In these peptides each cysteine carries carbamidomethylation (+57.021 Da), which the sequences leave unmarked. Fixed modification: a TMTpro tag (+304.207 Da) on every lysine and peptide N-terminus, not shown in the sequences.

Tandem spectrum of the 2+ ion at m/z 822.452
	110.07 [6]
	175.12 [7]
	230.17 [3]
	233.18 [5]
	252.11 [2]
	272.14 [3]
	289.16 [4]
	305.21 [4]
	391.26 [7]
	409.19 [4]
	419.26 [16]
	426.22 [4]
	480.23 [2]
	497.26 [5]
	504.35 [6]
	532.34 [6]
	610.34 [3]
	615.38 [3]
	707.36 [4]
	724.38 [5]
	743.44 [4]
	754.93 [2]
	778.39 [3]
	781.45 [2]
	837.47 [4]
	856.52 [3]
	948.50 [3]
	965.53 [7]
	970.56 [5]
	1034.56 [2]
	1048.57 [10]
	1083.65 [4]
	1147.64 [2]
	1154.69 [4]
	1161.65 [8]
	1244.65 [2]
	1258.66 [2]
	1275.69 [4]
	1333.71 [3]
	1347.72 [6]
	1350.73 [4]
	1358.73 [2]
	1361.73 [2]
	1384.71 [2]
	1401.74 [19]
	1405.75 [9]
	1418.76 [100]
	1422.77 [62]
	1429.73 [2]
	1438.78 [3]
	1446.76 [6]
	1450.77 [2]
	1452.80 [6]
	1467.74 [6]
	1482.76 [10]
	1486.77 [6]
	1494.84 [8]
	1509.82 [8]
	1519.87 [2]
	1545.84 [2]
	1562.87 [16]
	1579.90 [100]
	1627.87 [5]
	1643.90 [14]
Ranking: {"NLM(+15.99)QLNLAHNR": 0.99}
Formula: C63[13C]7H119N21[15N]2O20S
Matched intensity: 28%
Cleavages seen: 10 of 10
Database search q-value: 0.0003
Protein match: Prolargin isoform X1 (PRELP, A0A9F5ITW7)
Organism: Python bivittatus
Neutral mass: 1642.889 Da
Order taken from the database: none
Fragment annotation: immonium H (110.07); y1 (175.12); y2-NH3 (272.14); y2 (289.16); intact tag (305.21); a1 (391.26); y3-NH3 (409.19); b1 (419.26); y3 (426.22); y4-NH3 (480.23); y4 (497.26); a2 (504.35); b2 (532.34); y5 (610.34); b3-CH4SO (615.38); y6-NH3 (707.36); y6 (724.38); b4-CH4SO (743.44); y7 (837.47); b5-CH4SO (856.52); y8-NH3 (948.50); y8 (965.53); b6-CH4SO (970.56); b6 (1034.56); y9-CH4SO (1048.57); b7-CH4SO (1083.65); b7 (1147.64); b8-CH4SO (1154.69); y10-CH4SO (1161.65); precursor (1643.90)

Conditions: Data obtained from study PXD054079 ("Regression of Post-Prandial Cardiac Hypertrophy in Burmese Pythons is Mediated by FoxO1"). Biological source: Python bivittatus. Conditions of this sample: material: heart ventricle tissue; mixed: pooled feeding timepoints (TMT multiplex). Proteolytic enzyme: trypsin. Data were collected on Q Exactive HF-X. Charge deconvolution was applied to those fragments whose charge was readable.